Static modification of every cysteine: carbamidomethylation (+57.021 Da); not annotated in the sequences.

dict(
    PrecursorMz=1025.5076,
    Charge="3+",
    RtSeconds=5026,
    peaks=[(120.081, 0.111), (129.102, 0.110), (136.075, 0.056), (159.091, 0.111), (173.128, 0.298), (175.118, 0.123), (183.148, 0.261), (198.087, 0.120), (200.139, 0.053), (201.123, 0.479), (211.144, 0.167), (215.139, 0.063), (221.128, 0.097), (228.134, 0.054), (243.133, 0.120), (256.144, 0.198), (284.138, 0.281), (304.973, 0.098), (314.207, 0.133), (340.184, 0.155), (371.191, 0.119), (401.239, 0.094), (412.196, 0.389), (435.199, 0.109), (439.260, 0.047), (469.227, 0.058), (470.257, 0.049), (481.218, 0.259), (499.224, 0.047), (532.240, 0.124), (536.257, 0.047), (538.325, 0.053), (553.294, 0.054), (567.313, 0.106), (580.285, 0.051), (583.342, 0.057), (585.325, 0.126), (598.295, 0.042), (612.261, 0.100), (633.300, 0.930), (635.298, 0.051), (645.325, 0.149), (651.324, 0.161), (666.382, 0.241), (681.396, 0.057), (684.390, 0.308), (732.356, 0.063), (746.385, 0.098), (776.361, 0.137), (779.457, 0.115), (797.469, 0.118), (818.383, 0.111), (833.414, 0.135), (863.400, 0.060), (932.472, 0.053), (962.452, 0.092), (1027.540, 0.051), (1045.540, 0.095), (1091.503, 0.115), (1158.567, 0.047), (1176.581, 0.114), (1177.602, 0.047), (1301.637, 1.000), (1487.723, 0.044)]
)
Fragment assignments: 120.081 -> imm F; 129.102 -> y_1-18; 159.091 -> imm W; 173.128 -> a_2; 183.148 -> internal PL-28; 201.123 -> b_2; 211.144 -> internal PL; 215.139 -> internal EI-28; 243.133 -> internal EI; 256.144 -> internal PW-28; 284.138 -> internal PW; 314.207 -> b_3; 340.184 -> internal PLE; 401.239 -> b_4; 412.196 -> internal PWQ; 435.199 -> y_3; 469.227 -> internal PLEE; 532.240 -> internal PGFTE; 536.257 -> y_4; 598.295 -> internal PWQSV; 633.300 -> y_5; 645.325 -> internal PGFTEI; 651.324 -> y_11^2+; 746.385 -> y_6; 833.414 -> y_7; 932.472 -> b_9; 962.452 -> y_8; 1027.540 -> b_10-18; 1045.540 -> b_10; 1091.503 -> y_9; 1158.567 -> b_11-18; 1176.581 -> b_11; 1301.637 -> y_11; 1487.723 -> y_13
Best hit: TVISPGFTEIMPWQSVPLEESLPTCQK (0.99)
Elemental formula: C138H216N32O43S2; Error: -4.3 ppm; Backbone bonds with an ion: 15 of 26; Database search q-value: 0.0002; Species: Mus musculus; Residues the ladder does not order: T1-V2, P5-E9, P12-Q14, S15-V16, P17-L18, C25-K27

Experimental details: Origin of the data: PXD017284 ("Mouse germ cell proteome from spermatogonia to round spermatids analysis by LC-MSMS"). Taxonomy: Mus musculus. Sample details: material: male germ cells; fraction: fraction 3. Proteolysis: trypsin. Mass spectrometer: Q Exactive HF. Fragmentation method: HCD.